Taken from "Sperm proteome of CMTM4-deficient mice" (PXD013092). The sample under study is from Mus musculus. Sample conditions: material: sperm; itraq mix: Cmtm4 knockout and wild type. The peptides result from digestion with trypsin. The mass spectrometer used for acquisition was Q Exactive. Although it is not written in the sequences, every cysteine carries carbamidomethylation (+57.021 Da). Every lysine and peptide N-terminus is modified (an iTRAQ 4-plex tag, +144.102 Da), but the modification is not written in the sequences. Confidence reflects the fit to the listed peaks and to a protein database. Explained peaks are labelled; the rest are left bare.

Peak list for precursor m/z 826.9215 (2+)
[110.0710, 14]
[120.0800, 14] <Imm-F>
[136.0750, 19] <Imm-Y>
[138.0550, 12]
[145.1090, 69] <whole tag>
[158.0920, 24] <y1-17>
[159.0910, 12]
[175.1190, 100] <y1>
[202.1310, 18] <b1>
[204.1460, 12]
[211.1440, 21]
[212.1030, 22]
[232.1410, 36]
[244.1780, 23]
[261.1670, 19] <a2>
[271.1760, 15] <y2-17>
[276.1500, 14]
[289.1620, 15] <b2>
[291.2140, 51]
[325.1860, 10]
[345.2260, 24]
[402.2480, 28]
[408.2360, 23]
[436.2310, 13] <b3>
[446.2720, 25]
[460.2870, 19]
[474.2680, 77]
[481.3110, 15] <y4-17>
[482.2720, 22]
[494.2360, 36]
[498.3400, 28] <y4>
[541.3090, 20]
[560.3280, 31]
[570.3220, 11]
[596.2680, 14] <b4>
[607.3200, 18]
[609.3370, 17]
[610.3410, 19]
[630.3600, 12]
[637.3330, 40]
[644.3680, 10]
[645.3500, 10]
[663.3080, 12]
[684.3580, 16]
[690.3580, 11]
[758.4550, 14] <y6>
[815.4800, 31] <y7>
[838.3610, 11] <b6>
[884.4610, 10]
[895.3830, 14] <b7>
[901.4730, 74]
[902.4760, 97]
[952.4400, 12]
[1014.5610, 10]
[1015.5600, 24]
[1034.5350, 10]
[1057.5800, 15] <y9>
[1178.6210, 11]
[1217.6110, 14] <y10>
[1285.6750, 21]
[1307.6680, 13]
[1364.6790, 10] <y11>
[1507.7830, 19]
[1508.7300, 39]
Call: GSFCNQGPYPLIR
Estimated probability: 99%
Mods: only the fixed ones
From protein: Chitotriosidase-1 (Chit1, Q9D7Q1)
Residues: 365-377
Stretches of unproven order: N5-Q6, P8-Y9, P10-I12